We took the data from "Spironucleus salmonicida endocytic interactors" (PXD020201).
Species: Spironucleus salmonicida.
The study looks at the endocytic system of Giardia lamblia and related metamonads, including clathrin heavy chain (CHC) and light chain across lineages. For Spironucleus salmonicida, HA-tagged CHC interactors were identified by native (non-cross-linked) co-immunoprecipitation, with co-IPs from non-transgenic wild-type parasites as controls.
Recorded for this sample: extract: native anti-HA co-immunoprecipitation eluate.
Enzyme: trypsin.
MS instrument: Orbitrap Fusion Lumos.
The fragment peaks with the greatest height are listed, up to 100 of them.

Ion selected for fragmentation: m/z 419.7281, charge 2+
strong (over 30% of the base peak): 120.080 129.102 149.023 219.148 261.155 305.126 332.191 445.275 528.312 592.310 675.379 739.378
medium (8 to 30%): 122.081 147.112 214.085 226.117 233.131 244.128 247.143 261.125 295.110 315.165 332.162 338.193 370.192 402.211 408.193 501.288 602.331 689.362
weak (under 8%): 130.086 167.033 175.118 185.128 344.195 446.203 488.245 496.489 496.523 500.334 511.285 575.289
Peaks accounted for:
- imm(F), 120.080
- y1-H2O, 129.102
- y1-NH3, 130.086
- y1, 147.112
- int. LA, 185.128
- a2, 219.148
- int. M(ox)L-CO, 233.131
- y2-NH3, 244.128
- b2, 247.143
- int. M(ox)L, 261.125
- y2, 261.155
- int. FM(ox), 295.110
- y3-NH3, 315.165
- int. M(ox)LA, 332.162
- y3, 332.191
- y6-CH4SO^2+, 338.193
- y6^2+, 370.192
- int. FM(ox)L, 408.193
- y4, 445.275
- int. M(ox)LAN, 446.203
- y5-CH4SO, 528.312
- y5-NH3, 575.289
- y5, 592.310
- y6-CH4SO, 675.379
- y6, 739.378
Peptide candidates:
- VFM(ox)LANK, 99%
Modified residues: oxidation on M3
Calculated mass: 837.4419 Da
Matched intensity: 75%
Bond coverage: 6 of 6
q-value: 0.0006
Neutral mass: 837.442 Da